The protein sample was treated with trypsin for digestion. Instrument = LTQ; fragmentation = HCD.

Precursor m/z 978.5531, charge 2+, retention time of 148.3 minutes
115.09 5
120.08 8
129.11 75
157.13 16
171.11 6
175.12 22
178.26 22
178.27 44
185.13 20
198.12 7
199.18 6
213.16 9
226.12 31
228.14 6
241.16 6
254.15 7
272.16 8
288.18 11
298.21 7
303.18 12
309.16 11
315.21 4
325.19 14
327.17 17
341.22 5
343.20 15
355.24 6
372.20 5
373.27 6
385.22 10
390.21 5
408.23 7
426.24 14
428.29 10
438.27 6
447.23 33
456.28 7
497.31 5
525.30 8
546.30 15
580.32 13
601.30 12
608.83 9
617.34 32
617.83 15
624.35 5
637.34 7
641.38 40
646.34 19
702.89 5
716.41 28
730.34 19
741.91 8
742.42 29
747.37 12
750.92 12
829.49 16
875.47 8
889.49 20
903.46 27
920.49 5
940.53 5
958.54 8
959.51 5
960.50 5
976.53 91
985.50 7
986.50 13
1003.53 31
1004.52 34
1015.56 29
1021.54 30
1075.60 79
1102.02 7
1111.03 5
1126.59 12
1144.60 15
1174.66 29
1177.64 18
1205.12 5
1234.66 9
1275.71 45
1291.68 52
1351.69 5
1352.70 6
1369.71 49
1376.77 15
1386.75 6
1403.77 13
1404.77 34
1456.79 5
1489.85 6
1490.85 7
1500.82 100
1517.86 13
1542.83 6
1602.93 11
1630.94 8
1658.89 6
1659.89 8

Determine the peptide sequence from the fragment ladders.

With a charge of 2+, the precursor at m/z 978.5531 amounts to 1955.092 Da as a neutral molecule.

y ladder from the C-terminus, baseline water + proton = 19.018:
y1 175.12: +156.10 = R
y? 641.38: +466.26 = an unassigned stretch
y? 742.42: +101.04 = T
y? 889.49: +147.07 = F
y? 976.53: +87.04 = S
y? 1075.60: +99.07 = V
y? 1174.66: +99.06 = V
y? 1275.71: +101.05 = T
y? 1403.77: +128.06 = Q
y? 1500.82: +97.05 = P
y? 1658.89: +158.07 = possibly A + S, or G + T (order not shown)
From the final y ion to the full peptide (MH+): 297.21 = an unassigned stretch

Reading from the N-terminal end, the b series starts at a proton (1.007):
b2 185.13: +184.12 = possibly A + L/I (order not shown)
b3 298.21: +113.08 = L/I
b4 355.24: +57.03 = G
b5 456.28: +101.04 = T

Result: [184.12 Da]LGTPQTVVSFT[466.26 Da]R, incomplete where a mass is shown. Each L may be isoleucine.

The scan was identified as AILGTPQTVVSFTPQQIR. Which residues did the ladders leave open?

Gap 184.12 -> AI (184.121)
Gap 466.26 -> PQQI (466.254)
Peptide mass: 1955.084 Da (calculated).

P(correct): 99%
Assignments: y13+ (1500.82); y8+ (976.53); y9+ (1075.60); y11+ (1275.71); y5+ (641.38); y6+ (742.42); y10+ (1174.66); y1+ (175.12); b2+ (185.13); y7+ (889.49); int(TPQ) (327.17); a2+ (157.13); int(PQTV) (426.24); y12+ (1403.77); y13++ (750.92); int(TPQ-H2O) (309.16); a5+ (428.29); y15+ isotope (1659.89); y13-H2O++ (741.91); int(LGT) (272.16); imm. F (120.08); int(PQTVV) (525.30); int(LGT-H2O) (254.15); b5+ (456.28); b3+ (298.21); y15+ (1658.89); b5-H2O+ (438.27); b4+ (355.24); y12-NH3+ (1386.75); y5-NH3+ (624.35)